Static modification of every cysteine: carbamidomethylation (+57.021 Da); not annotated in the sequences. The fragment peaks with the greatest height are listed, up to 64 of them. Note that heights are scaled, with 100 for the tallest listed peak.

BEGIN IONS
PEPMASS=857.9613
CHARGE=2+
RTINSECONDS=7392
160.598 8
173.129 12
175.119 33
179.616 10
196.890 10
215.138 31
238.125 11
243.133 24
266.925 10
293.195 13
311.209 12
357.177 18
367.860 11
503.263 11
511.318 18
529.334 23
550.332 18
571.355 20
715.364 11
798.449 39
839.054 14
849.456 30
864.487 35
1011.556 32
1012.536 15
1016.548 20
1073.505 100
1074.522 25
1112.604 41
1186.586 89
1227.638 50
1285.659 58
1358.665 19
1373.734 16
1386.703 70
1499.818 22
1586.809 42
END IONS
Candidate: KSITVICDFYSLIR
Estimated confidence: confident, 99%
Chemical formula: C78H127N19O22S
Precursor mass error: -2.5 ppm
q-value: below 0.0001
Protein: Inactive hydroxysteroid dehydrogenase-like protein 1 (HSDL1, Q3SXM5)
Location: 36-49
Organism: Homo sapiens
Neutral mass: 1713.908 Da
Fragment ions: {"y(1)": 175.119, "y(6)": 798.449, "y(8)": 1073.505, "y(9)": 1186.586, "y(10)": 1285.659, "y(11)": 1386.703, "y(13)": 1586.809, "b(5)": 529.334, "b(3)-H2O": 311.209, "b(5)-H2O": 511.318, "precursor-NH3++": 849.456, "internal IT": 215.138}

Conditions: Sample organism: Homo sapiens. Recorded for this sample: material: retinal pigment epithelium, organelle-enriched fraction; clinical group: early AMD (Minnesota Grading System stage 2). The peptides come from proteins digested with trypsin. Source instrument: Orbitrap Fusion Lumos.